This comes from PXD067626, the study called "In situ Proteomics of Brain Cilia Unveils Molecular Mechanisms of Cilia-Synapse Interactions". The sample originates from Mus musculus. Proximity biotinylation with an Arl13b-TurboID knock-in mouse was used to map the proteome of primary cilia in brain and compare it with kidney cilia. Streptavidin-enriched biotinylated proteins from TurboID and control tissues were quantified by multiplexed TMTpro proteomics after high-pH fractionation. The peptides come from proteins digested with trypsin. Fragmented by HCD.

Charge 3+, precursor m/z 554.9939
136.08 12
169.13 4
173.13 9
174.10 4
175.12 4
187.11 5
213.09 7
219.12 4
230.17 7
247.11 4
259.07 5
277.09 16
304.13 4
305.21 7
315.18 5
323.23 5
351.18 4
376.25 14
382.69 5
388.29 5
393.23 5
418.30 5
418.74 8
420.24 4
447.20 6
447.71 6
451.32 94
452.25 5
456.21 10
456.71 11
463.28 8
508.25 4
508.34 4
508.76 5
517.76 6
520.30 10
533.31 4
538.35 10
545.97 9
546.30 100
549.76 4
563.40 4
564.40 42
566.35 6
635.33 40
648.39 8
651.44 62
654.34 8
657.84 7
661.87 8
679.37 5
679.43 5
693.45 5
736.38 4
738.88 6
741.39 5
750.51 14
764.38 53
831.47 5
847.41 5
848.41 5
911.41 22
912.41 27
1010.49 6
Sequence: [TMTpro]-TELHAQLDK[TMTpro]
Est. probability: 90%
Bonds covered: 5 of 8 | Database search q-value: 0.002 | Stretches of unproven order: T1-L3, A5-Q6
Annotated peaks: 451.32 (y1) | 648.39 (b3) | 305.21 (tag ion) | 566.35 (y2) | 393.23 (b4^2) | 679.43 (y3)